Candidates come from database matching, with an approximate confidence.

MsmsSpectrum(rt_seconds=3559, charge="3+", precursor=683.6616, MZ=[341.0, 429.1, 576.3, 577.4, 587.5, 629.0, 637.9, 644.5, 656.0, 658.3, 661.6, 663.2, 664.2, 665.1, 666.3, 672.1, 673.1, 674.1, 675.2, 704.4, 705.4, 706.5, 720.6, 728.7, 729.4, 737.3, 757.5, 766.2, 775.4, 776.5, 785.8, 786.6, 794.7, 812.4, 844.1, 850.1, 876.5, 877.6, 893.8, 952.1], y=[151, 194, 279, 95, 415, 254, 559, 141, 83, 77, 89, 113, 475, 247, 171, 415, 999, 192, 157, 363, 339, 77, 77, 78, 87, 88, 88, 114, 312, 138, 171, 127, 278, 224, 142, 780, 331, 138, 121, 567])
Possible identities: {"FN[Deamidated]AQGWGPSNLTAQGDSAVK": "60%", "FNAQGWGPSN[Deamidated]LTAQGDSAVK": "10%", "FNAQ[Deamidated]GWGPSNLTAQGDSAVK": "10%"}
Source protein: Arabinogalactan oligomer / maltooligosaccharide transport system substrate-binding protein (SAMN02745229_03142, A0A1M6BE07); Protein positions: 367-386; Taxon: Butyrivibrio fibrisolvens; Measured neutral mass: 2047.963 Da
Fragment assignments, assuming the first:
673.1 y14^2+
952.1 b19^2+
637.9 b12^2+
587.5 b11^2+
704.4 y7
876.5 y9
775.4 y8
576.3 y6
794.7 y16^2+
629.0 b12-H2O^2+
644.5 y13^2+
877.6 y9 isotope
776.5 y8 isotope
766.2 y15^2+ or b15^2+
577.4 y6 isotope
737.3 b14^2+

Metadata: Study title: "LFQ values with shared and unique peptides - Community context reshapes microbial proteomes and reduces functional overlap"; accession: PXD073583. Experimental condition: medium: YCFA medium. Enzyme used for proteolysis: trypsin. Note that fragmentation was by CID. Fragment m/z values are accurate only to about 0.5.